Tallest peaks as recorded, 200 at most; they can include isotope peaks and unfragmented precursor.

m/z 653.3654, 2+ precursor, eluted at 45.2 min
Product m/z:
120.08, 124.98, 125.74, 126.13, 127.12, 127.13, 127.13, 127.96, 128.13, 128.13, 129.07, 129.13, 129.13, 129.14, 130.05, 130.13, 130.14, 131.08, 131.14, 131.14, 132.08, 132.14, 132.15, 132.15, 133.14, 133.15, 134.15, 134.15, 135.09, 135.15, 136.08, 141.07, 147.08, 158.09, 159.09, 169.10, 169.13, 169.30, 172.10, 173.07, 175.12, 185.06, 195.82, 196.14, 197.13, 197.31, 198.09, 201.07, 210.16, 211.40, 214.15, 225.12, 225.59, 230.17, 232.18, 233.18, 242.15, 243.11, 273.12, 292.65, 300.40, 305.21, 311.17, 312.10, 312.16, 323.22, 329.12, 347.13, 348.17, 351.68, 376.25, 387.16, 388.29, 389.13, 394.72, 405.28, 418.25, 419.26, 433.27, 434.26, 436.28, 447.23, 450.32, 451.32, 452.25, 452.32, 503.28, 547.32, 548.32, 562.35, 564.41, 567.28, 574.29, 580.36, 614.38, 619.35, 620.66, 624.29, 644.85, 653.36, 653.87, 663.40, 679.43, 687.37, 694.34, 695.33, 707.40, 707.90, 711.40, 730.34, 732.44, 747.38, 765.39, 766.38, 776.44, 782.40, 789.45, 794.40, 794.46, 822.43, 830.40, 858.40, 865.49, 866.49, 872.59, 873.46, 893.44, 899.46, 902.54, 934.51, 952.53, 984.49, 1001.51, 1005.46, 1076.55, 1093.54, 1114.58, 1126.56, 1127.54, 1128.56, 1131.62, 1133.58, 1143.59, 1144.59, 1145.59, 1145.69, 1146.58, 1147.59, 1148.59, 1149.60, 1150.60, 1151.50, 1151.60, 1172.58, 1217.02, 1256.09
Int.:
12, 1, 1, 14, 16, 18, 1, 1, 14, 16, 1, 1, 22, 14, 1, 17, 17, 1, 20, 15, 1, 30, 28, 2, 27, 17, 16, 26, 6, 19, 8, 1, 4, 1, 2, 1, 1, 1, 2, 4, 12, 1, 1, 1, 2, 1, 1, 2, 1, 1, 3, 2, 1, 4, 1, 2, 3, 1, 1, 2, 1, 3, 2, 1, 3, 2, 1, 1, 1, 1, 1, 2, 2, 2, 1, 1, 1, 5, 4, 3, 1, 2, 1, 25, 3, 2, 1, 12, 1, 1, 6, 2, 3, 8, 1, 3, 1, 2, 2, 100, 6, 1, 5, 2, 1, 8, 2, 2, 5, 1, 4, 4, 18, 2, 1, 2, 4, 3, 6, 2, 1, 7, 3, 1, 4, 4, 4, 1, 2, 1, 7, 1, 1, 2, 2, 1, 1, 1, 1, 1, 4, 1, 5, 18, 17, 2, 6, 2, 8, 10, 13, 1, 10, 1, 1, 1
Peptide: (+304.21)-QWIGLNDR [likely, 75%]
Measured neutral mass: 1304.716 Da
Fragment ions:
126.13	reporter ion
127.12	reporter ion
127.13	reporter ion
127.13	reporter ion
128.13	reporter ion
128.13	reporter ion
129.13	reporter ion
129.13	reporter ion
129.14	reporter ion
130.13	reporter ion
130.14	reporter ion
131.14	reporter ion
131.14	reporter ion
132.14	reporter ion
132.15	reporter ion
132.15	reporter ion
133.14	reporter ion
133.15	reporter ion
134.15	reporter ion
134.15	reporter ion
135.15	reporter ion
158.09	y1-NH3
159.09	immonium W
175.12	y1
273.12	y2-NH3
305.21	intact tag
387.16	y3-NH3
405.28	a1
433.27	b1
574.29	y5
619.35	b2
644.85	parent-NH3^2
653.36	parent^2
653.87	parent^2+i
687.37	y6
732.44	b3
789.45	b4
873.46	y7
902.54	b5
1114.58	b7-NH3
1131.62	b7

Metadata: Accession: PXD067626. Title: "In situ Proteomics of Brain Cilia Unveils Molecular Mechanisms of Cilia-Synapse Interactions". The origin of the sample is Mus musculus. Recorded for this sample: extract: streptavidin-enriched biotinylated proteins; fraction: fraction 7. For digestion, trypsin was used. Tandem mass spectra were obtained by HCD.